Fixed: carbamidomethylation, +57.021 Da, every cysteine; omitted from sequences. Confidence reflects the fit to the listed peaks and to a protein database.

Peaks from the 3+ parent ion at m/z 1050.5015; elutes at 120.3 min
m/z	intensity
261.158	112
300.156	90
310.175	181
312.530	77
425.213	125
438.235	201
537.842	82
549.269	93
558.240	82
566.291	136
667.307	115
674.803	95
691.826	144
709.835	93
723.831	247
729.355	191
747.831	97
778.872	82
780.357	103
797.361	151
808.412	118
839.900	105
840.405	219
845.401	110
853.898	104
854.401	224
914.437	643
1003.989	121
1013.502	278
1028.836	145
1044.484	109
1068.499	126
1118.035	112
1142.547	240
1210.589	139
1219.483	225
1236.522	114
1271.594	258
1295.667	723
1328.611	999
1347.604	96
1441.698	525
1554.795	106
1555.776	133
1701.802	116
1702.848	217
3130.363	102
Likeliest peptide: ALDEEM[+15.9949]ERDNKVFILGEEVGQYQGAYK as its M+2 isotope (high, 98%)
PTMs: oxidation on M6
Theoretical neutral mass: 3146.4866 Da
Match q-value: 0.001
Assignments: 261.16: int. FI, 300.16: b3, 310.18: y2, 438.24: y4, 549.27: y5-NH3, 558.24: b5, 566.29: y5, 723.83: b12++, 729.36: y6, 797.36: b13++, 845.40: b14-NH3++, 853.90: b14++, 854.40: b14++ isotope, 914.44: y8, 1013.50: y9, 1142.55: y10, 1219.48: b10, 1271.59: y11, 1328.61: y12, 1347.60: b11, 1441.70: y13, 1554.80: y14

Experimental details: The study covers Leishmania tarentolae and Trypanosoma cruzi cruzi. The peptides result from digestion with trypsin. Instrument for these spectra: Q Exactive.